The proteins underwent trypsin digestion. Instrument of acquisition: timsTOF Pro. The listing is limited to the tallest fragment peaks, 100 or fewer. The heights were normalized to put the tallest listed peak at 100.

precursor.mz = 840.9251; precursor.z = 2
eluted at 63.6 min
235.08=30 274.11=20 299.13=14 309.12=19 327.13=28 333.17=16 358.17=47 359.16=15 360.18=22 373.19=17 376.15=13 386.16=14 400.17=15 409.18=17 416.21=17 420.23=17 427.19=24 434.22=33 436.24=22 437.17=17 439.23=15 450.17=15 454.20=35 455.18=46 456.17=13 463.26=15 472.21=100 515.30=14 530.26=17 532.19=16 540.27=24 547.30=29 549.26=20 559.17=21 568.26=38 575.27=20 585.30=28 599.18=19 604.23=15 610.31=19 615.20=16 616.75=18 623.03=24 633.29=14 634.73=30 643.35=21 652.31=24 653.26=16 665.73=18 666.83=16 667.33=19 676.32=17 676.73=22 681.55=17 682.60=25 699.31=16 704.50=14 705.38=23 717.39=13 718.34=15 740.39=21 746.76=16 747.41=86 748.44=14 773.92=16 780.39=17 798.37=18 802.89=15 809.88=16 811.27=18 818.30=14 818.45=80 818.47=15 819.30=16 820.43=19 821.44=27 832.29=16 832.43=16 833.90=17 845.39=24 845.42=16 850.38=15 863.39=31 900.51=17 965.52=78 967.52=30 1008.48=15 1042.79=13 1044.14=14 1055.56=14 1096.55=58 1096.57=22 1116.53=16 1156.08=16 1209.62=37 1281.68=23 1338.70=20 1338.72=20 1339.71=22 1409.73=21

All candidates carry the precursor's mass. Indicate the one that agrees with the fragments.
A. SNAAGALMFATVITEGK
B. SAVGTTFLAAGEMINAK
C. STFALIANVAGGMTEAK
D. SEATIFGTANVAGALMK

Choice A, SNAAGALMFATVITEGK.

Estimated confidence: 0.99
Peak assignments:
333.17: y3
434.22: y4
547.30: y5
747.41: y7
818.47: y8
965.52: y9
1096.57: y10
1209.62: y11
740.39: y15²⁺
472.21: b6
585.30: b7
863.39: b9
416.21: y4-H2O
540.27: y10-NH3²⁺
327.13: b4-NH3
454.20: b6-H2O
455.18: b6-NH3
568.26: b7-NH3
699.31: b8-NH3
845.39: b9-H2O
1116.53: b12-H2O
832.43: p-NH3²⁺
373.19: int. GALM